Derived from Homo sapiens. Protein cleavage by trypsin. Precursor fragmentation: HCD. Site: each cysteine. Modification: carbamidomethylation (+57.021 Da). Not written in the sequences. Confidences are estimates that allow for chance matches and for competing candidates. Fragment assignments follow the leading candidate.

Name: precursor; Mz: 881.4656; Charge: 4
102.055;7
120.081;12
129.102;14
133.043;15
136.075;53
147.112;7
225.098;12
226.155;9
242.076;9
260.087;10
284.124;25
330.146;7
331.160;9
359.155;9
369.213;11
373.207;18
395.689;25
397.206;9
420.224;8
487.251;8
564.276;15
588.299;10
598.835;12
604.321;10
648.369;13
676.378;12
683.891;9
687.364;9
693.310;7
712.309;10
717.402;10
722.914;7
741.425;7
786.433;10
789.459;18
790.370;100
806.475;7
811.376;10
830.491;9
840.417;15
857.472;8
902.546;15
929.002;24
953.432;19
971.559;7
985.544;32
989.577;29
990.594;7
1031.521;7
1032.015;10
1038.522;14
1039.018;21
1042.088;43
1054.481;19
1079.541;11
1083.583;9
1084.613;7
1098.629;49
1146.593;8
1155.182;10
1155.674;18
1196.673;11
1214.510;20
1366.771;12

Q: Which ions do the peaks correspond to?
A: 102.055 immonium E, 129.102 y1-H2O+, 133.043 immonium C(cam), 136.075 immonium Y, 147.112 y1+, 242.076 b3-H2O+, 260.087 b3+, 284.124 internal PEG, 331.160 a4+, 359.155 b4+, 395.689 y7++, 420.224 y3+, 564.276 y5+, 598.835 b12++, 604.321 internal PGAHQI, 648.369 b13++, 683.891 b14++, 693.310 y6+, 741.425 b7+, 790.370 y7+, 857.472 b25+++, 929.002 b19++, 953.432 y8+, 985.544 b20++, 1042.088 b21++, 1054.481 y9+, 1083.583 b11+, 1098.629 b22++, 1155.182 b23++, 1155.674 b23++ iso1, 1196.673 b12+, 1214.510 y10+, 1366.771 b14+

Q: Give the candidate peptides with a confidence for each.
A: GSDVILRPTSGLVAPGAHQIILICTYPEGSSWK
Confidence: 99%

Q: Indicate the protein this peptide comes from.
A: Cilia- and flagella-associated protein 65 (CFAP65, Q6ZU64), residues 817 to 849.